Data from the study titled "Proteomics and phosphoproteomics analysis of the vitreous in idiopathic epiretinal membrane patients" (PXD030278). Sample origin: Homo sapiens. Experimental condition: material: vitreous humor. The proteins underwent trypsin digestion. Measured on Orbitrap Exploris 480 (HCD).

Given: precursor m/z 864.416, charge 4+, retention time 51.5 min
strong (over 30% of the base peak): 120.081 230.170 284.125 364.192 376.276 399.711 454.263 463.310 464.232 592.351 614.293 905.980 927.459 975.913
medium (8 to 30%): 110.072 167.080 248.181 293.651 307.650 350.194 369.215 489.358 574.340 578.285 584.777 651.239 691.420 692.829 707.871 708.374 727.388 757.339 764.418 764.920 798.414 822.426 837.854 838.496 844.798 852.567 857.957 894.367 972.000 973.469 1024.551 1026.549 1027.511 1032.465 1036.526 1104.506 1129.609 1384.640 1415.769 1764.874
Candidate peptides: {"(tmt)-SHC(cam)IAEVENDEMPADLPSLAADFVESK(tmt) + a sodium ion in place of a proton (+21.982 Da) (site open)": 0.90}
Taxon: Homo sapiens
Precursor neutral mass: 3453.635 Da
What each peak is: immonium H = 110.072, immonium F = 120.081, cleaved tag = 230.170, int. PAD = 284.125, b3++ = 307.650, b4++ = 364.192, int. PSLA = 369.215, y1 = 376.276, b5++ = 399.711, b2 = 454.263, y2 = 463.310, b6++ = 464.232, y3-H2O = 574.340, b8++ = 578.285, y3 = 592.351, b3 = 614.293, y4 = 691.420, b10++ = 692.829, y11++ = 707.871, y11++ isotope = 708.374, b11++ = 757.339, y12++ = 764.418, y12++ isotope = 764.920, b5 = 798.414, y5 = 838.496, y15++ = 905.980, b6 = 927.459, y17-NH3++ = 1027.511, b10 = 1384.640